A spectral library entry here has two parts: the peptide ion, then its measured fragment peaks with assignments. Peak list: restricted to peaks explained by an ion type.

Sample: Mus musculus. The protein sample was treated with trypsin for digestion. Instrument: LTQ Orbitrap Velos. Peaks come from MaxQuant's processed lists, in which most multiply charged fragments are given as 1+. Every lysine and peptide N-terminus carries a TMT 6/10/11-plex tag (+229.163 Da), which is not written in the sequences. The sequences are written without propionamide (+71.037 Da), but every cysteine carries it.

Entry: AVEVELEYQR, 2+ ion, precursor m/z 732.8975
102.055 / 25 imm. E
136.076 / 47 imm. Y
175.120 / 52 y1+
229.119 / 9 int(VE)
230.171 / 100 intact tag
273.213 / 27 a1+
286.152 / 17 y2-NH3+
301.208 / 43 b1+
400.277 / 20 b2+
449.215 / 9 y3-NH3+
466.242 / 30 y3+
529.320 / 38 b3+
628.387 / 28 b4+
708.369 / 24 y5+
757.431 / 70 b5+
870.517 / 29 b6+
936.482 / 19 y7+
999.559 / 38 b7+
1065.524 / 17 y8+
1164.593 / 25 y9+
1464.792 / 69 p+
Confidence in the match: 99%